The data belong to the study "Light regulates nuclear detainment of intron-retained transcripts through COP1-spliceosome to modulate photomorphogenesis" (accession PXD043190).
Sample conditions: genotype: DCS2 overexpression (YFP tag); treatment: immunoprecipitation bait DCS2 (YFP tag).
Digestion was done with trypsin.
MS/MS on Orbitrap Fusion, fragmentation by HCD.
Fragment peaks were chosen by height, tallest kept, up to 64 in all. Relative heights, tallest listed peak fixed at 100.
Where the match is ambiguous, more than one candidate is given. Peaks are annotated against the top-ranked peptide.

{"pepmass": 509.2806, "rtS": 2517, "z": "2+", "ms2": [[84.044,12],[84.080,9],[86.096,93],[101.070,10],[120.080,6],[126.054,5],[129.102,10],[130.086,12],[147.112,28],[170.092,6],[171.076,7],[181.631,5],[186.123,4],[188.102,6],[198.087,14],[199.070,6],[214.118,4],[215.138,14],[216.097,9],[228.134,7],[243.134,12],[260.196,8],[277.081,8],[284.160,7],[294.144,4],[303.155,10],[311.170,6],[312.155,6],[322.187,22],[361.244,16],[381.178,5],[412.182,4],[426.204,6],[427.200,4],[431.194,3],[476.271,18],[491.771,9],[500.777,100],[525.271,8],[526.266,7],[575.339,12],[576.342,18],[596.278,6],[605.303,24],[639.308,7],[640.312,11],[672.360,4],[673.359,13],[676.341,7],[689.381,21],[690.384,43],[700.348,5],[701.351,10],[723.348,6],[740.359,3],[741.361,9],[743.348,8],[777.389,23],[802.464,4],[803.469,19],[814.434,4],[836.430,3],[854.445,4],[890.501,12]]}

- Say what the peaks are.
  147.112 → y1 +K
260.196 → y2 +L
361.244 → y3 +T
476.271 → y4 +D
575.339 → y5 +V
689.381 → y6 +N
802.464 → y7 +I
216.097 → b2 +QS
129.102 → y1-18
130.086 → y1-17
672.360 → y6-17
198.087 → b2-18
199.070 → b2-17
311.170 → b3-18
312.155 → b3-17
639.308 → b6-18
740.359 → b7-18
101.070 → a1
188.102 → a2
186.123 → internal-NV-28
214.118 → internal-NV
215.138 → internal-TL
228.134 → internal-IN
84.044 → immonium Q-17
84.080 → immonium K-17
86.096 → immonium L/I

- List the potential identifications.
  QSINVDTLK [0.99]

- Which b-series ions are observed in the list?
  b2.

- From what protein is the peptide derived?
  Probable plastid-lipid-associated protein 4, chloroplastic (PAP4, Q9LU85), residues 151 to 159; the same sequence is also encoded elsewhere (other genes: 3).

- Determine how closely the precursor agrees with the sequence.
  The calculated m/z comes out at 509.2824, for an error of -3.5 ppm.

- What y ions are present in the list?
  y1, y2, y3, y4, y5, y6 and y7.